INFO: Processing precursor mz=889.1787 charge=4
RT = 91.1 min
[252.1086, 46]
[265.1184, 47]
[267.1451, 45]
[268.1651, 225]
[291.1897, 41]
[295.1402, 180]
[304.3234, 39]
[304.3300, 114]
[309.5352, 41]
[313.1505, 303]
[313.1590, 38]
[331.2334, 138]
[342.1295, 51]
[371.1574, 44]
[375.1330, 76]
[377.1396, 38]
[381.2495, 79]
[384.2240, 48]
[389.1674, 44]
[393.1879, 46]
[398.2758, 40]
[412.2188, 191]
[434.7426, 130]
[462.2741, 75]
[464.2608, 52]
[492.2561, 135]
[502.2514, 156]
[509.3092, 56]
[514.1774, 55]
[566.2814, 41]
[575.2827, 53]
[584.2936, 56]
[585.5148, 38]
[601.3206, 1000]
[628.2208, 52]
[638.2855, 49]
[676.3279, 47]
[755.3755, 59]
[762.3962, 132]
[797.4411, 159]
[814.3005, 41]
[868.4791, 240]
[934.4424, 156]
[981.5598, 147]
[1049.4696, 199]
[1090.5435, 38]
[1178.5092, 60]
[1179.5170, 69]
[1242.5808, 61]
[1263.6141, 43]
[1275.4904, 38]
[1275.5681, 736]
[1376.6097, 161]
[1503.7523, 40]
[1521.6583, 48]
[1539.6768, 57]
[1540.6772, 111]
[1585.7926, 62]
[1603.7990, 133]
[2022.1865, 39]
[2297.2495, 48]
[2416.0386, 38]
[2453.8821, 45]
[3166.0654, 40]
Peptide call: HNHLVPLAIQMDFTPGSAVYSPEDGDNWMLAK
ID confidence: highly likely
Share of listed intensity explained: 56%; Backbone bonds with an ion: 11 of 31; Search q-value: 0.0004
Fragment annotation: 601.3206 -> b5, 1275.5681 -> y11, 313.1505 -> internal-PGSA, 1049.4696 -> y9, 412.2188 -> internal-PGSAV, 934.4424 -> y8, 502.2514 -> b4, 331.2334 -> y3, 762.3962 -> y6, 381.2495 -> internal-VPLA, 375.1330 -> internal-QMD, 462.2741 -> y4, 1179.5170 -> y10 iso1, 1178.5092 -> y10, 584.2936 -> b5-NH3, 514.1774 -> internal-PEDGD, 575.2827 -> internal-PGSAVY, 464.2608 -> internal-NHLV, 628.2208 -> internal-PEDGDN, 342.1295 -> internal-PED, 638.2855 -> y11++, 252.1086 -> b2, 389.1674 -> b3, 371.1574 -> b3-H2O

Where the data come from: Protease: trypsin. Instrument: Q Exactive.